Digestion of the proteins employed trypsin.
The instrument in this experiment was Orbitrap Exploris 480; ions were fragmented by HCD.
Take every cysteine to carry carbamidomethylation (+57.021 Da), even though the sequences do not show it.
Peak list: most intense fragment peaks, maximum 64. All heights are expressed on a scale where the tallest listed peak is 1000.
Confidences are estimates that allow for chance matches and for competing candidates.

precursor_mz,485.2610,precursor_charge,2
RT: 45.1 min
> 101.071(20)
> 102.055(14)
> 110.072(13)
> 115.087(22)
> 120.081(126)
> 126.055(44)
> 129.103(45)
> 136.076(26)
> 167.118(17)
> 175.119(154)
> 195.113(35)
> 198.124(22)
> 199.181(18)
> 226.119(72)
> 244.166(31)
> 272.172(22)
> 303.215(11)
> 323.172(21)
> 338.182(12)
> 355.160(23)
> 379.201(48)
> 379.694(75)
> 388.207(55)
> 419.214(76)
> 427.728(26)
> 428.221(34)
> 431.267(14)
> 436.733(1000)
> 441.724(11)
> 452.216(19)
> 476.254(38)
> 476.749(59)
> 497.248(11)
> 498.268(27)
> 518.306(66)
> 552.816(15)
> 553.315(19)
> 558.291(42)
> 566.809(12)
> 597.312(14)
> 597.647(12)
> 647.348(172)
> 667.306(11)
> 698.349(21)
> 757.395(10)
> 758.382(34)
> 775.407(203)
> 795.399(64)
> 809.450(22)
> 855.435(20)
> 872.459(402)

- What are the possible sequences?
  PPQESQKR 99%

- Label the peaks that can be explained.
  immonium Q = 101.071, immonium E = 102.055, a2+ = 167.118, y1+ = 175.119, b2+ = 195.113, PQ-CO internal = 198.124, PQ internal = 226.119, y2+ = 303.215, b3+ = 323.172, PQE internal = 355.160, y6-H2O++ = 379.201, y6-NH3++ = 379.694, y6++ = 388.207, y7-H2O++ = 427.728, y7-NH3++ = 428.221, y7++ = 436.733, b4+ = 452.216, prec-H2O++ = 476.254, prec-NH3++ = 476.749, y4+ = 518.306, y5+ = 647.348, b6+ = 667.306, PQESQK internal = 698.349, y6-H2O+ = 757.395, y6-NH3+ = 758.382, y6+ = 775.407, b7+ = 795.399, y7-NH3+ = 855.435, y7+ = 872.459

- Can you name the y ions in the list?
  y1, y2, y4, y5, y6 and y7.

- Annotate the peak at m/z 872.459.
  The peak at m/z 872.459 is y7+: the last 7 residues (PQESQKR), charge 1+.

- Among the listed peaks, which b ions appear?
  b2, b3, b4, b6 and b7.